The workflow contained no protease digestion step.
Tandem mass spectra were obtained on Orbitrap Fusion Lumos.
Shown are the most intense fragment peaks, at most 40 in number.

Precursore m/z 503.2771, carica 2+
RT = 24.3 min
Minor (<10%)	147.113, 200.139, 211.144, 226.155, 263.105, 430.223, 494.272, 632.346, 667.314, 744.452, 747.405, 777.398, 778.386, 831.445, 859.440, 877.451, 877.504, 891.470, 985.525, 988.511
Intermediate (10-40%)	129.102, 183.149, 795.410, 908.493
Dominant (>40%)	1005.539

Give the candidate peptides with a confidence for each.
{"PLYGRGSQK": "99%"}

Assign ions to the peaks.
y(1)-H2O at 129.102; y(1) at 147.113; a(2) at 183.149; b(2) at 211.144; b(8)^2 at 430.223; precursor-H2O^2 at 494.272; y(6) at 632.346; y(7)-H2O at 777.398; y(7)-NH3 at 778.386; y(7) at 795.410; a(8) at 831.445; b(8) at 859.440; y(8)-NH3 at 891.470; y(8) at 908.493; precursor at 1005.539

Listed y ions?
y1, y6, y7 and y8.

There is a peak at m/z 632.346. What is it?
The ion at m/z 632.346 is y(6), corresponding to the last 6 residues (GRGSQK), charge 1+.

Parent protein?
E3 ubiquitin-protein ligase RNF5 (RNF5, Q99942), residues 78 to 86.